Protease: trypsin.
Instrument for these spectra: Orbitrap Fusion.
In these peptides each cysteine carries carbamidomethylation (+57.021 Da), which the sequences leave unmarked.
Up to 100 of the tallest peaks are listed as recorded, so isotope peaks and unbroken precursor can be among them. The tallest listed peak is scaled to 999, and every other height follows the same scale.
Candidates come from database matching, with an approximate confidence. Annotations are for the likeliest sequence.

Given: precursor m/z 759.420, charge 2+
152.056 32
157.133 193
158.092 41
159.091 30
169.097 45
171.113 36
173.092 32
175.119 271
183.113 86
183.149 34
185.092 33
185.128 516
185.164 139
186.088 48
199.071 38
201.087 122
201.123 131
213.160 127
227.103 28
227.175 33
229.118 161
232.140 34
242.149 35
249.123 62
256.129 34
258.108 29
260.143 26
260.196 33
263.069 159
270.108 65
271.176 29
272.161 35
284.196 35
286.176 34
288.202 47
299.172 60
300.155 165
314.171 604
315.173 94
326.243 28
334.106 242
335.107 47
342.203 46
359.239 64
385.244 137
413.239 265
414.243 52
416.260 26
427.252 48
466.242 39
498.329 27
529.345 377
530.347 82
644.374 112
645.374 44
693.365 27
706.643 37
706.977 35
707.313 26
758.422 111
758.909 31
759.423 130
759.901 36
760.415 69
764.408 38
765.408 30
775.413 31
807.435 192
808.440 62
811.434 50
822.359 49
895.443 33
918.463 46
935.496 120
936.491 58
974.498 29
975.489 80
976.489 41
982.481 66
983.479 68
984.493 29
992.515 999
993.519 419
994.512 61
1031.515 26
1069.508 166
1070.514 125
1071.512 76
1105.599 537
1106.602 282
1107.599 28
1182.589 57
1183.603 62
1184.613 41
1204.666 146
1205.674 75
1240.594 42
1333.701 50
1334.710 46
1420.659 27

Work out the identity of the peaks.
y1 (175.12) | y2 (288.20) | y3 (359.24) | y5 (529.35) | y6 (644.37) | y7 (807.44) | y8 (935.50) | y9 (992.52) | y10 (1105.60) | y11 (1204.67) | y12 (1333.70) | b2 (185.13) | b3 (314.17) | b4 (413.24) | y1-NH3 (158.09) | y2-NH3 (271.18) | y8-NH3 (918.46) | y9-H2O (974.50) | y9-NH3 (975.49) | a2 (157.13) | a3 (286.18) | a4 (385.24) | prec^2+ (759.42) | int IG (171.11) | int AE-CO (173.09) | int VI-CO (185.16) | int GQ (186.09) | int AE (201.09) | int EV-CO (201.12) | int VI (213.16) | int EV (229.12) | int GLA (242.15) | int IGQ (299.17) | int AEV (300.16) | int EVI (342.20) | b3 M+1 (315.17) | b4 M+1 (414.24) | y5 M+1 (530.35) | y6 M+1 (645.37) | y7 M+1 (808.44) | y9-NH3 M+1 (976.49) | y9 M+1 (993.52) | y10 M+1 (1106.60) | y10 M+2 (1107.60) | y11 M+1 (1205.67) | y12 M+1 (1334.71)

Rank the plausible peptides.
  LAEVIGQYDGLAIR, almost certain

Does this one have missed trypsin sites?
None were missed.

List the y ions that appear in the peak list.
y1, y2, y3, y5, y6, y7, y8, y9, y10, y11 and y12.

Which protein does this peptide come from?
D-3-phosphoglycerate dehydrogenase (serA, Q5LN57, Ruegeria pomeroyi), residues 39 to 52.